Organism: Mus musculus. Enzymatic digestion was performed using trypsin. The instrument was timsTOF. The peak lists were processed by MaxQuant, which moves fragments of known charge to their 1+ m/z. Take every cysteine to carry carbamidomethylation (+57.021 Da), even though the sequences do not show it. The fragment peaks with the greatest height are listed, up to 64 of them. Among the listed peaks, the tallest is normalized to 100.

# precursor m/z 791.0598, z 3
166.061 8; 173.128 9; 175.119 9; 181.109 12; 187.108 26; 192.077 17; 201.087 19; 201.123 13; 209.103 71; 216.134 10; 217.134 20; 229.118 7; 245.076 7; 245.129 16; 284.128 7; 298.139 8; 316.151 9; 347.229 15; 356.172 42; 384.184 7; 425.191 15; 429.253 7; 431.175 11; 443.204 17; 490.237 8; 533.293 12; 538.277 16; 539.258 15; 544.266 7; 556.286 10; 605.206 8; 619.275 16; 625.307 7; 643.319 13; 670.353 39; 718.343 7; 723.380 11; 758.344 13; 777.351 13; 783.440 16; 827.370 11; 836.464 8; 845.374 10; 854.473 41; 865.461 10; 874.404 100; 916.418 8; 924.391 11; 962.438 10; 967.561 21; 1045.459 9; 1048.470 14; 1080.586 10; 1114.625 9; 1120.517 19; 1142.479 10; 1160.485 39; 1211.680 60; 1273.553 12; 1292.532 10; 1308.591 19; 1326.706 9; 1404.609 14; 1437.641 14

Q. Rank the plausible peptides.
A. AHFSISN(+0.98)SAEDPFIAIHADSKL [confident, 98%]

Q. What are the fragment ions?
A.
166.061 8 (?); 173.128 9 (int SI-CO); 175.119 9 (?); 181.109 12 (a(2)); 187.108 26 (?); 192.077 17 (?); 201.087 19 (int AE); 201.123 13 (int SI); 209.103 71 (b(2)); 216.134 10 (int SK); 217.134 20 (int PF-CO); 229.118 7 (?); 245.076 7 (int ED); 245.129 16 (int PF); 284.128 7 (?); 298.139 8 (int ISN(+0.98)-H2O); 316.151 9 (int ISN(+0.98)); 347.229 15 (y(3)); 356.172 42 (b(3)); 384.184 7 (?); 425.191 15 (b(4)-H2O); 429.253 7 (int PFIA); 431.175 11 (?); 443.204 17 (b(4)); 490.237 8 (?); 533.293 12 (y(5)); 538.277 16 (b(5)-H2O); 539.258 15 (?); 544.266 7 (?); 556.286 10 (b(5)); 605.206 8 (?); 619.275 16 (?); 625.307 7 (b(6)-H2O); 643.319 13 (b(6)); 670.353 39 (y(6)); 718.343 7 (?); 723.380 11 (?); 758.344 13 (b(7)); 777.351 13 (?); 783.440 16 (y(7)); 827.370 11 (b(8)-H2O); 836.464 8 (y(8)-H2O); 845.374 10 (b(8)); 854.473 41 (y(8)); 865.461 10 (?); 874.404 100 (?); 916.418 8 (b(9)); 924.391 11 (?); 962.438 10 (?); 967.561 21 (y(9)); 1045.459 9 (b(10)); 1048.470 14 (?); 1080.586 10 (?); 1114.625 9 (y(10)); 1120.517 19 (?); 1142.479 10 (b(11)-H2O); 1160.485 39 (b(11)); 1211.680 60 (y(11)); 1273.553 12 (?); 1292.532 10 (?); 1308.591 19 (?); 1326.706 9 (y(12)); 1404.609 14 (b(13)); 1437.641 14 (?)